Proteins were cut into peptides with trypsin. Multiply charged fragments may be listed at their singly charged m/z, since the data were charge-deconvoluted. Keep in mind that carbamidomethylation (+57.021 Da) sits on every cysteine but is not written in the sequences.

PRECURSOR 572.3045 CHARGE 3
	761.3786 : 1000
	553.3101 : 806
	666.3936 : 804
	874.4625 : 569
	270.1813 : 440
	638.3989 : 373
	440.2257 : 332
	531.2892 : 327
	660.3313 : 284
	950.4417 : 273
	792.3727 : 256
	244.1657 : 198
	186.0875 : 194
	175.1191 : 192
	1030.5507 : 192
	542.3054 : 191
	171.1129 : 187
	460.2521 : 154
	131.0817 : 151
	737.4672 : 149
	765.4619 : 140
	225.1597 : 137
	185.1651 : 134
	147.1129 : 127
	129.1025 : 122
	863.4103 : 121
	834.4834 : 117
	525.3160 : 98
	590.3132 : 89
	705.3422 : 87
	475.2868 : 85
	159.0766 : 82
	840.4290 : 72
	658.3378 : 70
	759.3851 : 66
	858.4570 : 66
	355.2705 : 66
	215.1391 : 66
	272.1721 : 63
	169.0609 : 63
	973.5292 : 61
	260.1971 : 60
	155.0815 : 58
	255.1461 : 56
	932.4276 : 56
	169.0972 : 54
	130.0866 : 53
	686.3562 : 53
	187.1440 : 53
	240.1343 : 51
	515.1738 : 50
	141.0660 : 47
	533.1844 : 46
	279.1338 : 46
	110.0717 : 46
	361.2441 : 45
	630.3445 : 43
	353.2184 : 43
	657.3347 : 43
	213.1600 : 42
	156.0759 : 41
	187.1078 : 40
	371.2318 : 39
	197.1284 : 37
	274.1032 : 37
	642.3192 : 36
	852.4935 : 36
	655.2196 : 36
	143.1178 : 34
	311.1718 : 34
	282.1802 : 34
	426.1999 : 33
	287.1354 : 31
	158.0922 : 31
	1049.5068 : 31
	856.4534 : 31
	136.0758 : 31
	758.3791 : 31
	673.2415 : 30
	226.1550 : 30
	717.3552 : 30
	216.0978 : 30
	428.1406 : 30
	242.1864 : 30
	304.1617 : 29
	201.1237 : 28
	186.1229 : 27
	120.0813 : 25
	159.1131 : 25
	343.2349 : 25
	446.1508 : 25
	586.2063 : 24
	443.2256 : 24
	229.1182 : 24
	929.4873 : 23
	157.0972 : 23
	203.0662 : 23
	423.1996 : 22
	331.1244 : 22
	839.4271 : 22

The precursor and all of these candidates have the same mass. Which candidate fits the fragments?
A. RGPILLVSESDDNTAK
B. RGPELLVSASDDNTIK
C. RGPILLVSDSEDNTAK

B, sequence RGPELLVSASDDNTIK.

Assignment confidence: almost certain, 99%
Labelled peaks: {"y1-18": 129.10, "y1-17": 130.09, "y1": 147.11, "y2-18": 242.19, "y2": 260.20, "int(ASD)": 274.10, "int(DNT)": 331.12, "y3-18": 343.23, "y3": 361.24, "int(LVSA)": 371.23, "b4-17": 423.20, "b4": 440.23, "int(DDNT)": 446.15, "y4": 475.29, "a5": 525.32, "b5": 553.31, "y5": 590.31, "a6": 638.40, "b6": 666.39, "y6": 705.34, "a7": 737.47, "b7": 765.46, "y7": 792.37, "b8-18": 834.48, "b8": 852.49, "y8": 863.41, "y9-18": 932.43, "y9": 950.44, "y10": 1049.51}